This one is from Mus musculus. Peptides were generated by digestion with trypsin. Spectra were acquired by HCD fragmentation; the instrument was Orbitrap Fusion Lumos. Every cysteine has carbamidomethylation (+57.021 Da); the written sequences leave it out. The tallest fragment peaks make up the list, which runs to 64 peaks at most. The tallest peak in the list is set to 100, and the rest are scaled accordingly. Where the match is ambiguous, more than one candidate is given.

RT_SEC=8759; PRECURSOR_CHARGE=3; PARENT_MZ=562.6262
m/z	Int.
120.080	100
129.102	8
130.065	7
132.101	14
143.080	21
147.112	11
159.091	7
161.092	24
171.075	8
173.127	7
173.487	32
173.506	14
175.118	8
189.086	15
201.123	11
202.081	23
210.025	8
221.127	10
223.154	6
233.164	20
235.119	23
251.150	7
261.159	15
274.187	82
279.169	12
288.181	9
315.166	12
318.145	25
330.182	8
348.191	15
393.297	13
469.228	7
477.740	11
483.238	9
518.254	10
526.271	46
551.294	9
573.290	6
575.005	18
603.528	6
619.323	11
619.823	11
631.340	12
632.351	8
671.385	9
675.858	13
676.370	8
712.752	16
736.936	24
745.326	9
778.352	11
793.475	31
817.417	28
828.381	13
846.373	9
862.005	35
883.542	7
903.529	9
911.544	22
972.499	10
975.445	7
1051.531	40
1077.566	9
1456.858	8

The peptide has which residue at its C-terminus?
Arginine [R].

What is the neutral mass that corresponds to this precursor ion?
1684.857 Da, i.e. (m/z − 1.00728) × 3.

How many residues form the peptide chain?
Number of residues: 14.

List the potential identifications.
STFLSVPHWIEDVR
How sure: 99%

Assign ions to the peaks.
{"imm(F)": 120.080, "imm(W)": 159.091, "a2": 161.092, "b2-H2O": 171.075, "int LS-CO": 173.127, "y1": 175.118, "b2": 189.086, "int LS": 201.123, "int FL-CO": 233.164, "int PH": 235.119, "int FL": 261.159, "y2": 274.187, "b3-H2O": 318.145, "int FLS-H2O": 330.182, "int FLS": 348.191, "y7-NH3²⁺": 469.228, "y7²⁺": 477.740, "y4": 518.254, "y8²⁺": 526.271, "y10²⁺": 619.323, "y10²⁺ 13C": 619.823, "y5": 631.340, "y11²⁺": 675.858, "int PHWIED": 778.352, "y6": 817.417, "y8": 1051.531}

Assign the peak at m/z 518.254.
Ion: y4. m/z: 518.254. Corresponds to the last 4 residues (EDVR), charge 1+.

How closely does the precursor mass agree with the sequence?
The error is -0.3 ppm relative to the theoretical m/z of 562.6264.